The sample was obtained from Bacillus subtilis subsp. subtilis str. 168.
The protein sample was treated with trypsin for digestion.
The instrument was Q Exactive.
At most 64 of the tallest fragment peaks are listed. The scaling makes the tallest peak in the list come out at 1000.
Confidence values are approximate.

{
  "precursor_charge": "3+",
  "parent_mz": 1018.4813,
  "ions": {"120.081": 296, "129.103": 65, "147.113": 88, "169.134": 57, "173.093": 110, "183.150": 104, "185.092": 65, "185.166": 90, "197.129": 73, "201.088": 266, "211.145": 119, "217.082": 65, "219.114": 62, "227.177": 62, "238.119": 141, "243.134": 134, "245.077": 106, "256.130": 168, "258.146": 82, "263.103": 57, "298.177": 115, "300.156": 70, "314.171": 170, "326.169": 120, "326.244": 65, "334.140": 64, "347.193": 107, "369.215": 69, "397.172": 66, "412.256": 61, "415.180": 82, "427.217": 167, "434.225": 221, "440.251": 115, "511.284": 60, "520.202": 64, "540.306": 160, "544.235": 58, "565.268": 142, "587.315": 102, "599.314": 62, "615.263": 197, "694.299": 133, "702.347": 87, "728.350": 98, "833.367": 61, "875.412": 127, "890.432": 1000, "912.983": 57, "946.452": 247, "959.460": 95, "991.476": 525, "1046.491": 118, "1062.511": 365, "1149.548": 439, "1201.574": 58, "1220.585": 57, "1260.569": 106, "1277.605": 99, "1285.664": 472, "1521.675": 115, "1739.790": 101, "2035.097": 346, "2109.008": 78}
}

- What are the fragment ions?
  y1 147.113
y3 347.193
y4 434.225
y5 565.268
y8 890.432
y9 991.476
y10 1062.511
y11 1149.548
y12 1277.605
y14 1521.675
y16 1739.790
b2 201.088
b3 314.171
b6 615.263
b7 728.350
b8 875.412
b9 946.452
b12 1201.574
y1-H2O 129.103
y2-H2O 258.146
y12-NH3 1260.569
a2 173.093
PV-CO internal 169.134
PS internal 185.092
PV internal 197.129
DE-CO internal 217.082
FA internal 219.114
APS-H2O internal 238.119
EL internal 243.134
DE internal 245.077
APS internal 256.130
FD internal 263.103
TPV internal 298.177
LEG internal 300.156
PVE internal 326.169
AFD internal 334.140
PSAI internal 369.215
LEGD internal 415.180
TPVE internal 427.217
PSAIA internal 440.251
FDEQ internal 520.202
PSAIAF internal 587.315
imm(F) 120.081

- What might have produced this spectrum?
  AELEGDIFAPSAIAFDEQSATPVEMSAEK
Confidence: very strong
Not ruled out: -

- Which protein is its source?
  NADPH dehydrogenase (namA, P54550), residues 110 to 138.

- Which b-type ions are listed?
  b2, b3, b6, b7, b8, b9 and b12.

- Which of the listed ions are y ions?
  y1, y3, y4, y5, y8, y9, y10, y11, y12, y14 and y16.